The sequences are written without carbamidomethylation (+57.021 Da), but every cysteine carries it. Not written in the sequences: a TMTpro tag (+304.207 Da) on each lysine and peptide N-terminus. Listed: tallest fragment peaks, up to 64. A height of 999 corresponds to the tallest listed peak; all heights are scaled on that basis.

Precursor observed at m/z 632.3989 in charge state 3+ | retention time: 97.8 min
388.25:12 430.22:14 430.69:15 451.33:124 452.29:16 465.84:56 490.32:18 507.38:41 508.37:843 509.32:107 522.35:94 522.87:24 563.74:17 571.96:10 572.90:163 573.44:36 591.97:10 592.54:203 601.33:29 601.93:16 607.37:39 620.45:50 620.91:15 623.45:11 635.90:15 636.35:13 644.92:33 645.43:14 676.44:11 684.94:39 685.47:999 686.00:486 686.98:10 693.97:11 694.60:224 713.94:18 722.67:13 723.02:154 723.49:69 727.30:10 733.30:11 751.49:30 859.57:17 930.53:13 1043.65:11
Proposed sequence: LGATLVALTGSVGK
Conf.: near certain, 99%
Not ruled out: none in contention
Explained intensity: 75%; Backbone bonds with an ion: 7 of 13; Taxon: Streptomyces formicae; Measured neutral mass: 1894.175 Da; Order not fixed by the main ion series: L1-A7
Fragment ions:
ion	m/z
y1	451.33
y2	508.37
y3	607.37
y5	751.49
b7++	465.84
b8++	522.35
b9++	572.90
b10++	601.33
b11++	644.92
b13++	723.02
b10-H2O++	592.54
b12-H2O++	685.47
b12++ or y4	694.60
y1 M+1	452.29
y2 M+1	509.32

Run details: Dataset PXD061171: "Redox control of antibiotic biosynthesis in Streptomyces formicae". The sample material stems from Streptomyces formicae. Sample details: material: whole-cell biomass; medium: SFM agar; time: 5 days growth. The digesting enzyme was trypsin. Tandem mass spectra were obtained on Orbitrap Eclipse by means of CID fragmentation. Expect fragment mass errors of up to 0.5 m/z.